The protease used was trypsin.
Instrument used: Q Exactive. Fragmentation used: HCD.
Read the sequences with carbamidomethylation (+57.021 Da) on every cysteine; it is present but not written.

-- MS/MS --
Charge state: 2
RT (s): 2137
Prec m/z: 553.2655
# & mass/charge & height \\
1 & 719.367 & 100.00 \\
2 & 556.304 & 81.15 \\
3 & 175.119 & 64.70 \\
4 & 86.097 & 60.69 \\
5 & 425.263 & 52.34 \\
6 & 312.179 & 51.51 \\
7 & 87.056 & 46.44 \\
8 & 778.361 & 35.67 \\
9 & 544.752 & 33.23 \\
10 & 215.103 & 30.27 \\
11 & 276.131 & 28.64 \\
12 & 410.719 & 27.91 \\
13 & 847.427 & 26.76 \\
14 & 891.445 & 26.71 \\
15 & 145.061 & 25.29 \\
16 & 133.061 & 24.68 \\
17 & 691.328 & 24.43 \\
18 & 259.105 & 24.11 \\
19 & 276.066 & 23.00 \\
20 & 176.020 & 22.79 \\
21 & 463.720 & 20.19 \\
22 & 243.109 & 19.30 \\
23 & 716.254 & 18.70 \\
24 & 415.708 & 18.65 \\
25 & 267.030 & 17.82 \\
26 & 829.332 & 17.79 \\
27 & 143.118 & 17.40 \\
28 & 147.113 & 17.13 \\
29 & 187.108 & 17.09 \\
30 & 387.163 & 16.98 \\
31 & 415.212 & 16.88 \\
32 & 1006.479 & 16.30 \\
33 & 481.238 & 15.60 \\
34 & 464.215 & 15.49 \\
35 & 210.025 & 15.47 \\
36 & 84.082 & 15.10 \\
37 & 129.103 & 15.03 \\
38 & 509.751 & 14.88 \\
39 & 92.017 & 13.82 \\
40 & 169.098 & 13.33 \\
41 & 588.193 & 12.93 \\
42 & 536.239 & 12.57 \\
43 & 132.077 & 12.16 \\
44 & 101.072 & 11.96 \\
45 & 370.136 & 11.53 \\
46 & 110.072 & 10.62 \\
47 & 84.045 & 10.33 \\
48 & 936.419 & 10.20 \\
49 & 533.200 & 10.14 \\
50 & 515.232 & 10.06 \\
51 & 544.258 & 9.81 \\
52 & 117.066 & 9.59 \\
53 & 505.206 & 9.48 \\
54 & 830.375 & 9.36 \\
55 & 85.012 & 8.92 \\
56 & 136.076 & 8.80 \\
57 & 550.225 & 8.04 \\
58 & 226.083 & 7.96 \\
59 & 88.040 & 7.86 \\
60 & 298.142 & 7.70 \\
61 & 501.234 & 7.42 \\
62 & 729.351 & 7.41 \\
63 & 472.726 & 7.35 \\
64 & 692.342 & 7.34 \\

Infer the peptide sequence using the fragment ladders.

At charge 2+, a precursor m/z of 553.2655 gives a neutral mass of 1104.516 Da.

y ions: C-terminus first, starting mass water plus a proton (19.018):
y1 175.119: +156.101 = R
y2 312.179: +137.060 = H
y3 425.263: +113.084 = L/I
y4 556.304: +131.041 = M
y5 719.367: +163.063 = Y
y6 847.427: +128.060 = Q
Subtracting the last y ion from MH+: 258.10 = a mass that would fit E + E

We read the b series from the N-terminus, starting from a proton (1.007):
b2 145.061: +144.054 = a gap that could be G + S
b3 259.105: +114.044 = N
b4 387.163: +128.058 = Q
b5 550.225: +163.062 = Y

From these steps alone: <144.054>NQYMLHR. L stands for leucine or isoleucine, which have the same mass.

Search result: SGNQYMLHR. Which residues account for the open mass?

144.054 = SG (calculated 144.053)
Peptide mass: 1104.513 Da (calculated).

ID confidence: 99%
Identified fragments: y1 +R 175.119, y2 +H 312.179, y3 +L 425.263, y4 +M 556.304, y5 +Y 719.367, y6 +Q 847.427, y7 2+ +N 481.238, y8 2+ +G 509.751, b2 +SG 145.061, b3 +N 259.105, b4 +Q 387.163, b5 +Y 550.225, y6-NH3 2+ 415.708, y7-NH3 2+ 472.726, y8-NH3 2+ 501.234, b4-NH3 370.136, b5-NH3 533.200, a2 117.066, precursor-H2O 2+ 544.258, precursor-NH3 2+ 544.752, internal NQ 243.109, Q-NH3 immonium 84.045, L/I immonium 86.097, N immonium 87.056, Q immonium 101.072, H immonium 110.072, Y immonium 136.076